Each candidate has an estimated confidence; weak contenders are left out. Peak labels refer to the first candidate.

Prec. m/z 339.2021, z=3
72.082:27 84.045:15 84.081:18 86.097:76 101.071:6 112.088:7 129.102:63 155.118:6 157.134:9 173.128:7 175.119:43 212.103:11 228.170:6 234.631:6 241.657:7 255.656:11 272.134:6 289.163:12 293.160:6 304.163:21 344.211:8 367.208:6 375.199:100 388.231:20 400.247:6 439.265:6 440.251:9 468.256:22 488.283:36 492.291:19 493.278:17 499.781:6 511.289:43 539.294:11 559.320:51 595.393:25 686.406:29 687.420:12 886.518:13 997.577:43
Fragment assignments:
- 72.082: Imm-V
- 84.045: Imm-E-H2O
- 84.081: Imm-K-NH3
- 86.097: Imm-L/I
- 101.071: a(1)+
- 112.088: Imm-R-NH3
- 175.119: y(1)+
- 212.103: b(2)-H2O+
- 228.170: internal-VK
- 255.656: b(5)-H2O++
- 304.163: y(2)+
- 344.211: y(6)++
- 375.199: y(3)+
- 439.265: b(4)-H2O+
- 440.251: b(4)-NH3+
- 488.283: y(4)+
- 511.289: b(5)-NH3+
- 559.320: y(5)+
- 687.420: y(6)+
Proposed sequence: QTVKALAER, 99%
Precursor error: +2.2 ppm | Cleavages seen: 6 of 8 | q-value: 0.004 | Protein's organism: Homo sapiens | Stretches of unproven order: Q1-V3

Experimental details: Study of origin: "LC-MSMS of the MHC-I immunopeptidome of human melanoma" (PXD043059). The sample was obtained from Homo sapiens. Sample conditions: extract: MHC class I immunoprecipitated peptides. The analysis was done without digesting the sample with a protease. The spectra were recorded on orbitrap.